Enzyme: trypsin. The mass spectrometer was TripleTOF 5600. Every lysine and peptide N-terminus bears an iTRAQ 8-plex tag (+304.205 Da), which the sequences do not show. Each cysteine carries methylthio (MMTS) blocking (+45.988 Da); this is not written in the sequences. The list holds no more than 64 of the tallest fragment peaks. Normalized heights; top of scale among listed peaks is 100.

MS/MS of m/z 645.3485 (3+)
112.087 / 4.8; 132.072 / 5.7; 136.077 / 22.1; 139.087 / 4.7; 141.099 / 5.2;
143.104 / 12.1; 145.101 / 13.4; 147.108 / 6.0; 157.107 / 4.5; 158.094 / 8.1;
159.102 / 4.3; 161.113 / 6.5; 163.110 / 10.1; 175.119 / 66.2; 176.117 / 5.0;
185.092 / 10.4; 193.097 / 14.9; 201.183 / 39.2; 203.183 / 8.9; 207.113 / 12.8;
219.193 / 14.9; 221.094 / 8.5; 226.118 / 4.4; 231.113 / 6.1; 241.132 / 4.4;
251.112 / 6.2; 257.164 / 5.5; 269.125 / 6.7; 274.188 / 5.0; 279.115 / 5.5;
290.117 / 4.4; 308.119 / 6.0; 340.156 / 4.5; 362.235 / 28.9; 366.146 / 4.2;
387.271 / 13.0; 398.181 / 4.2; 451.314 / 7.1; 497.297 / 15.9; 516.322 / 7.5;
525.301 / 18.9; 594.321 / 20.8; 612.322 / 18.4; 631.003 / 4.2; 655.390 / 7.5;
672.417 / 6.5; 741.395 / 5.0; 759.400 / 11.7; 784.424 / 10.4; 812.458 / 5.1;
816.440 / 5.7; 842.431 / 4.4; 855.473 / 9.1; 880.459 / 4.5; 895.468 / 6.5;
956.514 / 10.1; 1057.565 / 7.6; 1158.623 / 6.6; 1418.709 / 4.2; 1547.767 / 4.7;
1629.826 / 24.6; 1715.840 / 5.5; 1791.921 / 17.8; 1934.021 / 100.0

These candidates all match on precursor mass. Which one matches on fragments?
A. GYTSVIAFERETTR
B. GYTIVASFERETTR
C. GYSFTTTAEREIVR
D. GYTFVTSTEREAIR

Answer C: GYSFTTTAEREIVR.

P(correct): 99%
What each peak is: [(112.087, "Imm-R-NH3"), (136.077, "Imm-Y"), (157.107, "y(1)-H2O"), (158.094, "y(1)-NH3"), (175.119, "y(1)"), (257.164, "y(2)-NH3"), (274.188, "y(2)"), (362.235, "b(1)"), (387.271, "y(3)"), (497.297, "a(2)"), (516.322, "y(4)"), (525.301, "b(2)"), (594.321, "b(3)-H2O"), (612.322, "b(3)"), (655.390, "y(5)-NH3"), (672.417, "y(5)"), (741.395, "b(4)-H2O"), (759.400, "b(4)"), (784.424, "y(6)-NH3"), (842.431, "b(5)-H2O"), (855.473, "y(7)-NH3"), (880.459, "b(13) 2+"), (956.514, "y(8)-NH3"), (1057.565, "y(9)-NH3"), (1158.623, "y(10)-NH3"), (1418.709, "b(10)"), (1547.767, "b(11)"), (1934.021, "parent")]